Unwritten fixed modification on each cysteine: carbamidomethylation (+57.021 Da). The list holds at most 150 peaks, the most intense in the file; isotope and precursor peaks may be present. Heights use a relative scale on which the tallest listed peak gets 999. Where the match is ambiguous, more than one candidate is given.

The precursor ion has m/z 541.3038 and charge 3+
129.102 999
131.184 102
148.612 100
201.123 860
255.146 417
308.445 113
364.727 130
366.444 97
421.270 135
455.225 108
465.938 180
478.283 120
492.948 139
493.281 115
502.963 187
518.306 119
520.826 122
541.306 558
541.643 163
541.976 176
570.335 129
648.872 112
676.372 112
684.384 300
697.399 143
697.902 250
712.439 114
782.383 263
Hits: {"DLKNKKLDLNNAHV": "90%"}
Chemical formula: C70H120N22O22
Calculated monoisotopic mass: 1620.8948 Da
Bond coverage: 6 of 13
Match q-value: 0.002
Protein match: Protein 4.1 homolog isoform X1 (LOC113494423, A0A7E5VJS5)
Protein positions: 1343-1356
Taxon: Trichoplusia ni
Annotated peaks: 201.123 a2; 255.146 y2; 478.283 b8(2+); 502.963 y13(3+); 541.306 precursor(3+); 541.643 precursor(3+) M+1; 541.976 precursor(3+) M+2; 648.872 b11(2+); 684.384 b12(2+); 697.399 y12(2+); 782.383 y7

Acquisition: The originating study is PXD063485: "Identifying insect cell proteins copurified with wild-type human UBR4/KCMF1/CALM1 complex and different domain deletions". The sample is from Trichoplusia ni. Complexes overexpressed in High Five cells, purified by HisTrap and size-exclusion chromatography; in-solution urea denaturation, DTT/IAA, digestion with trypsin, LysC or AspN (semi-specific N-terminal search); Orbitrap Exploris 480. Conditions of this sample: strain: High Five cells; material: purified recombinant human UBR4/KCMF1/CALM1 complex with copurified insect proteins; extract: HisTrap affinity and size-exclusion purification. Proteins were proteolysed with Asp-N. MS instrument: Orbitrap Exploris 480 | fragmentation: HCD.